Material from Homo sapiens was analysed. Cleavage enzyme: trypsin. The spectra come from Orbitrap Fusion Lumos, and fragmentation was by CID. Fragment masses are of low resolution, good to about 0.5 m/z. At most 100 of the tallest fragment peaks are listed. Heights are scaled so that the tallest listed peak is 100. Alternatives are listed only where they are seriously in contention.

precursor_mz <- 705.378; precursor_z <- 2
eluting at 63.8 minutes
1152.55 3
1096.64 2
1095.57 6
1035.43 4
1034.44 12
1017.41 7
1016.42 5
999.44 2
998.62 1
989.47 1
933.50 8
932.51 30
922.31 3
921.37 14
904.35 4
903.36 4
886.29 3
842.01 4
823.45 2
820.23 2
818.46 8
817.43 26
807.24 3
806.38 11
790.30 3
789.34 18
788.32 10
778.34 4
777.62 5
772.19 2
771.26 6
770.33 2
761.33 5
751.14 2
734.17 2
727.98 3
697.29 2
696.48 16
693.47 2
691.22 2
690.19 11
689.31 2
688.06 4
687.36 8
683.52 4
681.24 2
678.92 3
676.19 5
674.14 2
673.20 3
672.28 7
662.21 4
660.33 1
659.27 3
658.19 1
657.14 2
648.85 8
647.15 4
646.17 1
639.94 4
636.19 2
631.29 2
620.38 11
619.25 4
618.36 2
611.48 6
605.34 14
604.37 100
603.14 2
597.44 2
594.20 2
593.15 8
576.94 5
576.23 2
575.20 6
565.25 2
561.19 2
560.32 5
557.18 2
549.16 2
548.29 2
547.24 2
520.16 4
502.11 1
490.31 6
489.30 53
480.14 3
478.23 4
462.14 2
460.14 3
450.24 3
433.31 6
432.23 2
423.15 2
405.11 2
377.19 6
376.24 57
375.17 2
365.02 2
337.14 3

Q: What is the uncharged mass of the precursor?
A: 1408.741 Da, the result of (m/z minus 1.00728) times 2.

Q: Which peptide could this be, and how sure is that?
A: IGSGYDNVDIK(+229.16), probability 99%

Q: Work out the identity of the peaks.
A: 376.24 (y1); 377.19 (y1 iso1); 450.24 (a5); 460.14 (b5-H2O); 478.23 (b5); 489.30 (y2); 490.31 (y2 iso1); 575.20 (b6-H2O); 576.23 (b6-H2O iso1); 593.15 (b6); 594.20 (b6 iso1); 604.37 (y3); 605.34 (y3 iso1); 620.38 (y9++); 648.85 (y10++); 689.31 (b7-H2O); 690.19 (b7-NH3); 691.22 (b7-NH3 iso1); 696.48 (prec-H2O++); 778.34 (a8); 788.32 (b8-H2O); 789.34 (b8-NH3); 790.30 (b8-NH3 iso1); 806.38 (b8); 807.24 (b8 iso1); 817.43 (y5); 818.46 (y5 iso1); 903.36 (b9-H2O); 904.35 (b9-NH3); 921.37 (b9); 922.31 (b9 iso1); 932.51 (y6); 933.50 (y6 iso1); 1016.42 (b10-H2O); 1017.41 (b10-NH3); 1034.44 (b10); 1035.43 (b10 iso1); 1095.57 (y7); 1096.64 (y7 iso1); 1152.55 (y8)

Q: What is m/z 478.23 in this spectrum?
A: m/z 478.23 corresponds to b5, i.e. the first 5 residues (IGSGY), charge 1+.